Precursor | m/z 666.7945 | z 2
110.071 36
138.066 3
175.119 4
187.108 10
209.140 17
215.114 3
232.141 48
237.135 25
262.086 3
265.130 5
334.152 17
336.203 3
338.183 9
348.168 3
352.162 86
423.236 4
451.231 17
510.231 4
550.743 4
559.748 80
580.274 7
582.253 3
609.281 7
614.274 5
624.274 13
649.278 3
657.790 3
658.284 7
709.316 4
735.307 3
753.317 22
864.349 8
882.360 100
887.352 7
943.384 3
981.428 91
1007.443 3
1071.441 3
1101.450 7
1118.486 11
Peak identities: y1+ = 175.119, y2+ = 232.141, y4+ = 510.231, y5+ = 624.274, y6+ = 753.317, y7+ = 882.360, y8+ = 981.428, y9+ = 1118.486, y9++ = 559.748, y10++ = 609.281, b3+ = 352.162, b4+ = 451.231, b5+ = 580.274, b6+ = 709.316, b9+ = 1101.450, y2-NH3+ = 215.114, y6-H2O+ = 735.307, y7-H2O+ = 864.349, y9-H2O++ = 550.743, b3-H2O+ = 334.152, a2+ = 187.108, a4+ = 423.236, precursor-H2O++ = 657.790, precursor-NH3++ = 658.284, int. VH-CO = 209.140, int. VH = 237.135, int. VHV = 336.203, immonium H = 110.071
Candidates:
  DVHVEENYDGR	99%
Mods: none; Molecular formula: C55H81N17O22; Precursor mass error: +0.2 ppm; Order not fixed by the main ion series: Y8-D9

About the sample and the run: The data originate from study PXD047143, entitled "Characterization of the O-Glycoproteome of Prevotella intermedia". The specimen is from Prevotella intermedia ATCC 25611 = DSM 20706. Conditions of this sample: strain: ATCC 25611. Digestion enzyme: trypsin. These spectra were measured on Orbitrap Fusion Lumos.